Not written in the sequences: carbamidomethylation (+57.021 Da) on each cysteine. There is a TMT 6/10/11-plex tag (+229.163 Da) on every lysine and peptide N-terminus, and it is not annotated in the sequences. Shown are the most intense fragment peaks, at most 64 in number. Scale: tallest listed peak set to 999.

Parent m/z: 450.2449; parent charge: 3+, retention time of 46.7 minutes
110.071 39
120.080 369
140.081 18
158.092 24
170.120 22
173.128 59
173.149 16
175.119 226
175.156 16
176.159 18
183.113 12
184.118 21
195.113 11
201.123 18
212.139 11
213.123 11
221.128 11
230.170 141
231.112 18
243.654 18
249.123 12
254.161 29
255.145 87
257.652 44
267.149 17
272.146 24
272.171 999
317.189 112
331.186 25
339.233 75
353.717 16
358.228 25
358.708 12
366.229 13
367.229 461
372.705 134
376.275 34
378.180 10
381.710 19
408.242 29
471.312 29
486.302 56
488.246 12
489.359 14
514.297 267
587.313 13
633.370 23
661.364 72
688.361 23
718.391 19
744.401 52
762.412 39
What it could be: {"HFFTVTDPR": 0.99}
Modifications: only the fixed ones; Molecular formula: C60[13C]4H94N15[15N]O16; Monoisotopic mass: 1347.7138 Da; Backbone bonds with an ion: 7 of 8; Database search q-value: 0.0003; Stretches of unproven order: T6-D7
Ion assignments: 175.119 (y1), 272.171 (y2), 488.246 (y4), 587.313 (y5), 688.361 (y6), 367.229 (b1), 184.118 (b1++), 514.297 (b2), 257.652 (b2++), 661.364 (b3), 331.186 (b3++), 762.412 (b4), 381.710 (b4++), 158.092 (y1-NH3), 254.161 (y2-H2O), 255.145 (y2-NH3), 744.401 (b4-H2O), 372.705 (b4-H2O++), 339.233 (a1), 486.302 (a2), 633.370 (a3), 173.128 (int TV-CO), 183.113 (int TV-H2O), 201.123 (int TV), 221.128 (int FT-CO), 231.112 (int FT-H2O), 249.123 (int FT), 110.071 (imm. H), 120.080 (imm. F), 230.170 (tag ion)

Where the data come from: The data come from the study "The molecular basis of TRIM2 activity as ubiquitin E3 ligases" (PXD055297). The study covers Homo sapiens and Mus musculus. Experimental condition: method: TMT isobaric labelling, high pH reversed-phase fractionation, nanoLC-MS/MS DDA; fraction: fraction 3. Protease for the digest: trypsin. Ions fragmented via HCD.